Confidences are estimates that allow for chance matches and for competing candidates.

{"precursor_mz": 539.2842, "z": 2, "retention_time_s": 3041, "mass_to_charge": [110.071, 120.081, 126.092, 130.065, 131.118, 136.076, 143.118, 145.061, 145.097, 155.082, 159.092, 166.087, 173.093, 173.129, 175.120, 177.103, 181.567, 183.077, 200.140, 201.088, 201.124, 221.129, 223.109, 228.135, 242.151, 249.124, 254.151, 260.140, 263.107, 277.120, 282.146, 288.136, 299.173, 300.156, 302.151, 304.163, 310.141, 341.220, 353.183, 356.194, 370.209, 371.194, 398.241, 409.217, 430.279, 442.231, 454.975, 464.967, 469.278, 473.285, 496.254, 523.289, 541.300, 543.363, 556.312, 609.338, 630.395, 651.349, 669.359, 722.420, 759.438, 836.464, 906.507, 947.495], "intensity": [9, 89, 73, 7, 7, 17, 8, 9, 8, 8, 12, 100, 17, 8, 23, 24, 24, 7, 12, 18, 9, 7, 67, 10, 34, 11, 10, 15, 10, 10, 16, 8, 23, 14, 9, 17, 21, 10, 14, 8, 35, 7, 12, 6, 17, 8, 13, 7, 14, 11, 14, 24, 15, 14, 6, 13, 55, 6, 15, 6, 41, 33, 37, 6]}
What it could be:
  EAVAK[Acetyl]QVSGF: 0.99
Mods: acetylation on K5
Formula: C48H76N12O16
Mass error: +3.4 ppm
Intensity explained: 51%
Source protein: Protein phosphatase PP2A regulatory subunit A (TPD3, P31383)
Residues: 338-347
Termini: one end was not made by the enzyme
Labelled peaks: imm F 120.081, imm K(ac)-NH3 126.092, imm K(ac) 143.118, y1 166.087, a2 173.093, b2-H2O 183.077, b2 201.088, y2 223.109, int. AVA 242.151, b3-H2O 282.146, b3 300.156, y3 310.141, int. VAK[Acetyl] 341.220, b4-H2O 353.183, int. AK[Acetyl]Q 370.209, b4 371.194, int. K[Acetyl]QV 398.241, int. VAK[Acetyl]Q 469.278, b5-H2O 523.289, b5 541.300, b6-H2O 651.349, b6 669.359

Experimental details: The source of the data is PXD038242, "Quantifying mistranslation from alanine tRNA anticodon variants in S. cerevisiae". Material from Saccharomyces cerevisiae was analysed. The sample: material: cells; medium: medium lacking leucine and uracil. The peptides come from proteins digested with trypsin. Acquisition: HCD on Orbitrap Eclipse.